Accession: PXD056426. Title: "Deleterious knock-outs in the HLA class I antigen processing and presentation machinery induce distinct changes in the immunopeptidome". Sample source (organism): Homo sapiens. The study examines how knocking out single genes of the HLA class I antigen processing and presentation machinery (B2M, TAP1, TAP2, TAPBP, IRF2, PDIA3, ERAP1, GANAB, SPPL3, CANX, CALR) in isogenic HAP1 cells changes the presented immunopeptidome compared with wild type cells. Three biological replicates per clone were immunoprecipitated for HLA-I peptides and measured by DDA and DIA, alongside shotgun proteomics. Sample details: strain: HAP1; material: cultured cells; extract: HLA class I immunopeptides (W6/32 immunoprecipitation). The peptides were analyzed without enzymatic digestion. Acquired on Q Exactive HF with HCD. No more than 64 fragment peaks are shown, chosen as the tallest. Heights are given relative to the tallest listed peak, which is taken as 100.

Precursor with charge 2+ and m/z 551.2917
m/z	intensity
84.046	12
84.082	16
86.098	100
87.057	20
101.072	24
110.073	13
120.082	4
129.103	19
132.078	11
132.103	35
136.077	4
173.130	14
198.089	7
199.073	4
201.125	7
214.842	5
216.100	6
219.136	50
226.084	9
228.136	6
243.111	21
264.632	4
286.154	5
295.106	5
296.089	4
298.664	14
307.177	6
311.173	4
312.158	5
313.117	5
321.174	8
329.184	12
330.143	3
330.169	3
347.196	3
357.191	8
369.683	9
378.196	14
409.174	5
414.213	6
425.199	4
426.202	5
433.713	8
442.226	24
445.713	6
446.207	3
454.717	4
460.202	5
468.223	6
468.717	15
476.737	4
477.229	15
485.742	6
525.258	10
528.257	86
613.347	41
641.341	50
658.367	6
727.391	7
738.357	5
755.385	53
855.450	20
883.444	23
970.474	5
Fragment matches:
132.103 → y1
219.136 → y2
347.196 → y3
286.154 → b2
357.191 → b3
414.213 → b4
528.257 → b5
264.632 → b5 2+
641.341 → b6
321.174 → b6 2+
755.385 → b7
378.196 → b7 2+
883.444 → b8
442.226 → b8 2+
970.474 → b9
485.742 → b9 2+
201.125 → y2-H2O
329.184 → y3-H2O
330.169 → y3-NH3
738.357 → b7-NH3
369.683 → b7-NH3 2+
433.713 → b8-NH3 2+
476.737 → b9-H2O 2+
477.229 → b9-NH3 2+
613.347 → a6
727.391 → a7
855.450 → a8
198.089 → internal QS-H2O
216.100 → internal QS
228.136 → internal NI
243.111 → internal NQ
330.143 → internal NQS
84.046 → E-H2O immonium
86.098 → L/I immonium
87.057 → N immonium
101.072 → Q immonium
Leading candidate: REAGNINQSL - very high
PTMs: none
Elemental formula: C44H76N16O17
Calculated monoisotopic mass: 1100.5574 Da
Precursor error: +10.4 ppm
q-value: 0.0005
Stretches of unproven order: R1-E2